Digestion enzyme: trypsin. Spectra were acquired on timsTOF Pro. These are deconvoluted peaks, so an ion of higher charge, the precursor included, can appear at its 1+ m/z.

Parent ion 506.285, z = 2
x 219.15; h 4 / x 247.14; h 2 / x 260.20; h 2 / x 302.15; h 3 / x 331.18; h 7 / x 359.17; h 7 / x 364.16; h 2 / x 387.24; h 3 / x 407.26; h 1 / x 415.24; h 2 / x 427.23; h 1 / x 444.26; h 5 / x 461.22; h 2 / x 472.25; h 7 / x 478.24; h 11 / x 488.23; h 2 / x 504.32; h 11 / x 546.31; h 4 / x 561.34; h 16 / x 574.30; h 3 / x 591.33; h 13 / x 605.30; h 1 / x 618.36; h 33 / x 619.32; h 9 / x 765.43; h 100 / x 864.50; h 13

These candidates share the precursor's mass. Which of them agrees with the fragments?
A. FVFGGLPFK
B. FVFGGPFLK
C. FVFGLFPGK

B fits best. How many b and y ions does each candidate match? 6 for A, 9 for B and 5 for C.

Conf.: 99%
Peak assignments: 260.20 (y2) | 407.26 (y3) | 504.32 (y4) | 561.34 (y5) | 618.36 (y6) | 765.43 (y7) | 864.50 (y8) | 247.14 (b2) | 605.30 (b6) | 219.15 (a2) | 302.15 (internal GPF) | 359.17 (internal FGGP)